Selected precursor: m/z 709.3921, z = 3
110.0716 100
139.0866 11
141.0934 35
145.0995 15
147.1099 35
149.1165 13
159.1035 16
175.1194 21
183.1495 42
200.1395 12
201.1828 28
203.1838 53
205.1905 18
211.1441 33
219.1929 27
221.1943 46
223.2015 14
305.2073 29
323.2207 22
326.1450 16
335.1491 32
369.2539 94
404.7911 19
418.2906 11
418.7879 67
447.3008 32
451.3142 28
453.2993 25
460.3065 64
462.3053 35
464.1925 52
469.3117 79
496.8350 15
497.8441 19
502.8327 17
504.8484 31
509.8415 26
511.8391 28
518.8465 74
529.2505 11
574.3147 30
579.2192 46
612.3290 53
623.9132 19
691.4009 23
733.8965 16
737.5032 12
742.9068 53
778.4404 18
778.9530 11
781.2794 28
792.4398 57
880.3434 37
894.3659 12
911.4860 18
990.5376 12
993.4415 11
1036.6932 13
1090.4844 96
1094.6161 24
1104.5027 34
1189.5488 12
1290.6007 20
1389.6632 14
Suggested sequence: [iTRAQ8plex]-K[iTRAQ8plex]VTVPIVSDDEC[Carbamidomethyl]R [99%]
Calculated monoisotopic mass: 2125.1663 Da
Matched intensity: 44%
Bond coverage: 11 of 12
Precursor neutral mass: 2125.154 Da
Order not shown by the fragments: S8-D9
Fragment ions: 175.12 = y1; 183.15 = PI-CO internal; 211.14 = PI internal; 335.15 = y2; 369.25 = b1 2+; 418.79 = b2 2+; 460.31 = b3-H2O 2+; 464.19 = y3; 469.31 = b3 2+; 509.84 = b4-H2O 2+; 518.85 = b4 2+; 579.22 = y4; 623.91 = b6 2+; 737.50 = b1; 781.28 = y6; 880.34 = y7; 993.44 = y8; 1036.69 = b4; 1090.48 = y9; 1189.55 = y10; 1290.60 = y11; 1389.66 = y12

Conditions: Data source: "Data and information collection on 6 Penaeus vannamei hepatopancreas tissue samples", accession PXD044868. Derived from Penaeus vannamei. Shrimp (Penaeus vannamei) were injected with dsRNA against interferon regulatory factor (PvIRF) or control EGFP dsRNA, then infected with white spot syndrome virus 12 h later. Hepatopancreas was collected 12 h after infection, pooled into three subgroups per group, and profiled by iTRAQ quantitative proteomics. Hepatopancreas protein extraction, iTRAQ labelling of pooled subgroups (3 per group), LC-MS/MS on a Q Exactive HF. Sample details: material: hepatopancreas; treatment: white spot syndrome virus infection; time: 12 h post infection. Protease used: trypsin. Measurements were performed with Q Exactive HF as the instrument.